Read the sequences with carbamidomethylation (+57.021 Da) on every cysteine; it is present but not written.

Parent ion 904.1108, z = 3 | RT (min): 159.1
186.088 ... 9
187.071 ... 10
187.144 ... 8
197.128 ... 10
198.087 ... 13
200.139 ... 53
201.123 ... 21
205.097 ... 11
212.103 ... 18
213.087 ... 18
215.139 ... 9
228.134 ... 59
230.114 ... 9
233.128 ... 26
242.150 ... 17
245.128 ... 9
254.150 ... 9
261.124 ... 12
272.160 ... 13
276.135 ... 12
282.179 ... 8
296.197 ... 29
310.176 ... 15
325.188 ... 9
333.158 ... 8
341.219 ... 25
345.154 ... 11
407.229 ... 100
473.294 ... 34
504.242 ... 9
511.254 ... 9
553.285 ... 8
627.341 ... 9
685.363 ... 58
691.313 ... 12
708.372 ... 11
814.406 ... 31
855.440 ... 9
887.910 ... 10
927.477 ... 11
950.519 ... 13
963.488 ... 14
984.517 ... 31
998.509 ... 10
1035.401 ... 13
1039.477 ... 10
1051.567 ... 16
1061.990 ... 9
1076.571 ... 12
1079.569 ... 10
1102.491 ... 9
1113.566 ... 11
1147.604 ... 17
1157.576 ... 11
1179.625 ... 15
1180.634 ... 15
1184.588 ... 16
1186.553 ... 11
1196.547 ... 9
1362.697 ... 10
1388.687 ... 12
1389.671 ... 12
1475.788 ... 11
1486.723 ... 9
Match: NLIPFLDM(+15.99)AYQGFAEGIEPDGAAVR
Est. probability: 90%
Mods: oxidation on M8 | Formula: C122H184N30O38S | Intensity explained: 34% | Bonds covered: 9 of 24 | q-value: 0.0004 | From protein: Aminotransferase (tyrB, Q1LPM2) | Organism: Cupriavidus metallidurans | Residues whose order the peaks leave open: N1-L2, P4-Q11, G12-F13, P19-R25
Matched peaks: 685.363 is y7, 814.406 is y8, 927.477 is y9, 984.517 is y10, 1113.566 is y11, 1184.588 is y12, 1388.687 is y14, 228.134 is b2, 341.219 is b3, 200.139 is a2, 242.150 is internal AAV, 276.135 is internal GFA, 333.158 is internal QGF, 511.254 is internal PDGAAV, 691.313 is internal PFLDM(+15.99)A

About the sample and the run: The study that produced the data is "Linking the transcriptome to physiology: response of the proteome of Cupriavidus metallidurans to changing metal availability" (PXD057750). The sample under study is from Cupriavidus metallidurans CH34. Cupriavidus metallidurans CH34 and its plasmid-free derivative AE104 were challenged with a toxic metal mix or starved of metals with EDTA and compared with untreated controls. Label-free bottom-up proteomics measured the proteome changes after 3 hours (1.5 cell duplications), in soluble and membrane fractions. Sample details: medium: Tris-buffered mineral salt medium with sodium gluconate. The proteins were cleaved with trypsin. Run on Orbitrap Exploris 480, fragmented with HCD.